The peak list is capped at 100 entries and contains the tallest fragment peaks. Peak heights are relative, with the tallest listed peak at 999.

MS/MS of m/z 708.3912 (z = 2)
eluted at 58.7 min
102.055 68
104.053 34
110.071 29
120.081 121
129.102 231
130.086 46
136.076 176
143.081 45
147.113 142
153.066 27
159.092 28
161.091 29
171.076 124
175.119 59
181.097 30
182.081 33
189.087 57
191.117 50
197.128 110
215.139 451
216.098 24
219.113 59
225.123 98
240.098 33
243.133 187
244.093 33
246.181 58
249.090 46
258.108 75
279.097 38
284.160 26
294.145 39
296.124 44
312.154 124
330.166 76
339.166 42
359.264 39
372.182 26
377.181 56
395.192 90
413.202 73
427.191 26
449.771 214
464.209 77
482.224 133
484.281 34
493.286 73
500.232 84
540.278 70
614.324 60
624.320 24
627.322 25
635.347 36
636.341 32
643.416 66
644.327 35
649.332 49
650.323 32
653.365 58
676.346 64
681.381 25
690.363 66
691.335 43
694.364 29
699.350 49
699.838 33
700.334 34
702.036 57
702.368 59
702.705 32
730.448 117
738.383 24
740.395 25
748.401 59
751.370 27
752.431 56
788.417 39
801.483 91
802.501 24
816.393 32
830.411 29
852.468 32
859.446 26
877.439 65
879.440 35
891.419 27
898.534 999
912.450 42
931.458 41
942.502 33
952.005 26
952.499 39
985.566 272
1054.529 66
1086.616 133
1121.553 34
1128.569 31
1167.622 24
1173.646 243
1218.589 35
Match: ELSTSPASGNIIVK, confident
Modifications: none
Formula: C61H106N16O22
Calculated mass: 1414.7668 Da
Error: +0.8 ppm
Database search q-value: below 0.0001
Peak labels:
y9	898.534
a2	215.139
y10	985.566
y12	1173.646
y1-H2O	129.102
y9^2+	449.771
b2	243.133
y1	147.113
y11	1086.616
internal-ST-H2O	171.076
b3-H2O	312.154
y7	730.448
b2-H2O	225.123
y8	801.483
b5-H2O	500.232
b3	330.166
b4-H2O	413.202
y10^2+	493.286
internal-PASGNI	540.278
a1	102.055
y6	643.416
y2	246.181
internal-ST	189.087
y1-NH3	130.086
y3	359.264
y10-H2O^2+	484.281
internal-ST-CO	161.091
internal-PASGN	427.191
internal-ASG	216.098

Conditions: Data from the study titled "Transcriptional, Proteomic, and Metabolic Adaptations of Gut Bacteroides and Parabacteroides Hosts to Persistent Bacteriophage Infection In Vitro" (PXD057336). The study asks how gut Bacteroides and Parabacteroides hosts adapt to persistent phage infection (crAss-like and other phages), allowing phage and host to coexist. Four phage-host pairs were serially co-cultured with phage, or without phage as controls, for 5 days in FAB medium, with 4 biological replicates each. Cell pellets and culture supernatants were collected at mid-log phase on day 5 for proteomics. The sample was digested using trypsin. The fragmentation method was HCD, and the measurements were made on Orbitrap Exploris 480.